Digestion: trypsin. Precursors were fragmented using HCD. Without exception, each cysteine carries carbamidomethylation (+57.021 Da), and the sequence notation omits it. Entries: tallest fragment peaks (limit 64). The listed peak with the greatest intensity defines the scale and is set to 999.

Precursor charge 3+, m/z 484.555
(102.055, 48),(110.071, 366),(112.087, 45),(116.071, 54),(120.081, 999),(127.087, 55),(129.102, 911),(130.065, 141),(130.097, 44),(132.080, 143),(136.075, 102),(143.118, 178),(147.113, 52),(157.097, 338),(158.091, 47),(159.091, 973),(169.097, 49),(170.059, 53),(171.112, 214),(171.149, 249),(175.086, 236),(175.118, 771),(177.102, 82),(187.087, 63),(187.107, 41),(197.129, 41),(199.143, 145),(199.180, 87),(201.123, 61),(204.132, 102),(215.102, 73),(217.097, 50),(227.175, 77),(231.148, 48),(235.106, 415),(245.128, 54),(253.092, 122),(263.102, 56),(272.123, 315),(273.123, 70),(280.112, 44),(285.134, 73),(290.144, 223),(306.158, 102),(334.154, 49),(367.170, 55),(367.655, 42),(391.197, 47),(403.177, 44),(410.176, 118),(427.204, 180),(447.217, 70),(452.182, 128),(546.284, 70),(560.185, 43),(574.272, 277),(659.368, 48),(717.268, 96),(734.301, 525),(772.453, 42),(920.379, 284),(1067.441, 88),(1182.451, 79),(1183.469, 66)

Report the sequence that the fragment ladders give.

With m/z 484.555 and charge 3+, the precursor has a neutral mass of 1450.643 Da.

Here is the y series, read from the C-terminus and starting from water plus a proton (19.018):
y1 175.118: +156.100 = R
y2 290.144: +115.026 = D
y3 427.204: +137.060 = H
y4 574.272: +147.068 = F
y5 734.301: +160.029 = C(+57.02)
y6 920.379: +186.078 = W
y7 1067.441: +147.062 = F
Between the last y ion and the whole peptide (MH+): 384.21 = residues not identified by this step

Partial sequence: <gap 384.21>FWCFHDR.

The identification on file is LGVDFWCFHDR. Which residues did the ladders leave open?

384.21 = LGVD (calculated 384.201)
Peptide mass: 1450.645 Da (calculated).

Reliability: 99%
Fragment assignments: immonium H (110.071), immonium R-NH3 (112.087), immonium F (120.081), int. GV-CO (129.102), a2+ (143.118), int. GV (157.097), y1-NH3+ (158.091), immonium W (159.091), b2+ (171.112), y1+ (175.118), int. VD-CO (187.107), int. VD (215.102), int. DF-CO (235.106), int. HD (253.092), int. DF (263.102), int. GVD (272.123), int. FH (285.134), y2+ (290.144), int. FW-CO (306.158), int. FW (334.154), y5++ (367.655), y3-NH3+ (410.176), y3+ (427.204), y6-NH3++ (452.182), y4+ (574.272), y5-NH3+ (717.268), y5+ (734.301), y6+ (920.379), y7+ (1067.441)